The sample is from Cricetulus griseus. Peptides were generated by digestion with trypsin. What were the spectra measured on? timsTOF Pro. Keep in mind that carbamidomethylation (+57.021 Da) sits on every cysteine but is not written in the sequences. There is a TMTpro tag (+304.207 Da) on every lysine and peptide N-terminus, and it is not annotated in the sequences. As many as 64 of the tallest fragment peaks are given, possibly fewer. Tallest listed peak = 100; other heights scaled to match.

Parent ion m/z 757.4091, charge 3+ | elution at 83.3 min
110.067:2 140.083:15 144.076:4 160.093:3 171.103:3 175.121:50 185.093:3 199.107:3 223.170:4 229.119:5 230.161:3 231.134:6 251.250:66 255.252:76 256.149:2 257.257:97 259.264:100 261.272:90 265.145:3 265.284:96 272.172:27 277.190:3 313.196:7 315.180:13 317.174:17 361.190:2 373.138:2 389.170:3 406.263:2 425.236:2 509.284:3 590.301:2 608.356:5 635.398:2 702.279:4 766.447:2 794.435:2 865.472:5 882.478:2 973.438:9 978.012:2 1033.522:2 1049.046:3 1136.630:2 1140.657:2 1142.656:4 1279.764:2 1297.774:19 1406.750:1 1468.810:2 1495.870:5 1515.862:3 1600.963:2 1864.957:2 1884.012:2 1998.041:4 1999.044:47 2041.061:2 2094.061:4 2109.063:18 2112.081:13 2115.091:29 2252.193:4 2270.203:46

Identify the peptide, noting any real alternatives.
TTTWAKPTMQEDPR [99%]

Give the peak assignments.
175.121 y1 | 272.172 y2 | 973.438 y8 | 1864.957 y13 | 406.263 b1 | 608.356 b3 | 794.435 b4 | 865.472 b5 | 1297.774 b6 | 1495.870 b8 | 1884.012 b11 | 1999.044 b12 | 1279.764 b6-H2O | 2270.203 prec

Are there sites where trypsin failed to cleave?
No.

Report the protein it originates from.
E3 ubiquitin-protein ligase (Nedd4, A0A9J7FSC3), residues 427 to 440; number of other genes with the same peptide: 1.